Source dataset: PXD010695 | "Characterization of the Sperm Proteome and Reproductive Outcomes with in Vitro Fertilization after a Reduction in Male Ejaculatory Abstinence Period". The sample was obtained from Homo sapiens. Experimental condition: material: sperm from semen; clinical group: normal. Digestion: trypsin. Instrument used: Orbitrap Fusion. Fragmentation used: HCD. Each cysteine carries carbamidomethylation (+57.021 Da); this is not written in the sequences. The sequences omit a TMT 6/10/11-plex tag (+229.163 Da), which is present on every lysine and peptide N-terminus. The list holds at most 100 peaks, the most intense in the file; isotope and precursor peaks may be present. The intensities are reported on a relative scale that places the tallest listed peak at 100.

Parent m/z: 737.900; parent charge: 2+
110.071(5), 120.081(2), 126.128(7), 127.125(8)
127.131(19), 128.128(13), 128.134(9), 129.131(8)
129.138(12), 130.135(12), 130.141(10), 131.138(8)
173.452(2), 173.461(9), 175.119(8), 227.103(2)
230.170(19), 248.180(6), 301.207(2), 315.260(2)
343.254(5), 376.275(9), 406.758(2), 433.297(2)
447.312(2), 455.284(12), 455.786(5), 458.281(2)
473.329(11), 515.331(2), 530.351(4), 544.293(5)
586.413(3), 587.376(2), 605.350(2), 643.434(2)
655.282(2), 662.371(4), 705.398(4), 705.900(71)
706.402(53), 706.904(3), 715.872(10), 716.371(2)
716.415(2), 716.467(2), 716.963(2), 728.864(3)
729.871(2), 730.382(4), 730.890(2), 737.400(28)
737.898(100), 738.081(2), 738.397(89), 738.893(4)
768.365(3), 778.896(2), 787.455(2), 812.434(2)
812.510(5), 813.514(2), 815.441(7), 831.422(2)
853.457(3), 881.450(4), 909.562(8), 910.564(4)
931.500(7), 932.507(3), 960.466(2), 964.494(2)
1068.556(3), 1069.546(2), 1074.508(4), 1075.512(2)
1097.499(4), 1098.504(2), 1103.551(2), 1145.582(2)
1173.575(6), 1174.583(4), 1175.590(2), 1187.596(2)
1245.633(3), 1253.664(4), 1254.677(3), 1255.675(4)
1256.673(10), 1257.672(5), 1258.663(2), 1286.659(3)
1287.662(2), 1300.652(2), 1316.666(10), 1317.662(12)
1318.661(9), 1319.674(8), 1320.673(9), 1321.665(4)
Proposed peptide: AAGDWTENLIR (prob. 90%)
PTMs: only the fixed ones; Elemental formula: C62[13C]4H104N17[15N]O20; Theoretical neutral mass: 1473.7779 Da; Share of listed intensity explained: 45%; Bond coverage: 8 of 10; Source protein: NADPH oxidase 1 (NOX1, Q9Y5S8); Residues: 357-367; Protein's organism: Homo sapiens; Order not fixed by the main ion series: G3-D4, W5-T6
Peak identities: 737.898 p(2+), 738.397 p(2+) isotope, 127.131 reporter ion, 230.170 tag ion, 128.128 reporter ion, 130.135 reporter ion, 129.138 reporter ion, 130.141 reporter ion, 128.134 reporter ion, 127.125 reporter ion, 131.138 reporter ion, 175.119 y1, 129.131 reporter ion, 931.500 y7, 126.128 reporter ion, 544.293 b4, 738.893 p(2+) 2nd isotope, 1074.508 b8, 932.507 y7 isotope, 1187.596 b9, 301.207 b1, 831.422 b6, 960.466 b7, 515.331 y4, 1103.551 y9, 1075.512 b8 isotope